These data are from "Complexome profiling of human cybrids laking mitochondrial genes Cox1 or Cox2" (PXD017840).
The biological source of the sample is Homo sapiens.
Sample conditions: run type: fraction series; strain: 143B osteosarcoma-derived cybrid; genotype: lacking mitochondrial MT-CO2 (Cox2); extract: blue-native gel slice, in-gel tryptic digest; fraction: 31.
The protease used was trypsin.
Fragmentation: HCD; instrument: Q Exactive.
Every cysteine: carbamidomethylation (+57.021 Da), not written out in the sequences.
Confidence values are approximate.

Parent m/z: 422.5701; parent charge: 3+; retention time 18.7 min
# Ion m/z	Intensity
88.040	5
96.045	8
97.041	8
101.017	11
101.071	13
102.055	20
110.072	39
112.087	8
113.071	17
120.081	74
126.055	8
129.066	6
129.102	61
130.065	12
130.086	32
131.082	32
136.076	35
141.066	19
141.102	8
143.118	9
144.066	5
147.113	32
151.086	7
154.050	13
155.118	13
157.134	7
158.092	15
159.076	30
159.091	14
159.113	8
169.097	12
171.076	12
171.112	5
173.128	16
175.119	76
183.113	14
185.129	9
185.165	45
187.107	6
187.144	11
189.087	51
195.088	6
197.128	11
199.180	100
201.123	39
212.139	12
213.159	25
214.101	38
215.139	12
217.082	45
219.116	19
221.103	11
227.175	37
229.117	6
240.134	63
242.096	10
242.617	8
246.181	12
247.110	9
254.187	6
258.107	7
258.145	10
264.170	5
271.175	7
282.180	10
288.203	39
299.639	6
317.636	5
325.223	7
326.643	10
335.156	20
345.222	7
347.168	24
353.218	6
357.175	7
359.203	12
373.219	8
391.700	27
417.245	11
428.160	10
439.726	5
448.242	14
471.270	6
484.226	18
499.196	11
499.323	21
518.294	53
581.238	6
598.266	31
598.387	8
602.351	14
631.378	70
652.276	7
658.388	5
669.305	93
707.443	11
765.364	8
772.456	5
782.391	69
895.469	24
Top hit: GTVIIIANHGDR
Confidence in the match: 99%
Competing matches: -
Mods: none | Elemental formula: C54H92N18O17 | Cleavages seen: 9 of 11 | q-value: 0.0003 | Species: Homo sapiens
Identified fragments: [(669.305, "y6"), (175.119, "y1"), (782.391, "y7"), (240.134, "b3-H2O"), (110.072, "imm. H"), (131.082, "a2"), (598.266, "y5"), (159.076, "b2"), (391.700, "y7++"), (347.168, "y3"), (895.469, "y8"), (335.156, "y6++"), (141.066, "b2-H2O"), (484.226, "y4"), (158.092, "y1-NH3"), (448.242, "y8++"), (326.643, "y6-NH3++"), (258.145, "b3"), (765.364, "y7-NH3"), (242.617, "y4++"), (112.087, "imm. R-NH3"), (652.276, "y6-NH3"), (353.218, "b4-H2O"), (299.639, "y5++"), (581.238, "y5-NH3"), (88.040, "imm. D"), (439.726, "y8-NH3++")]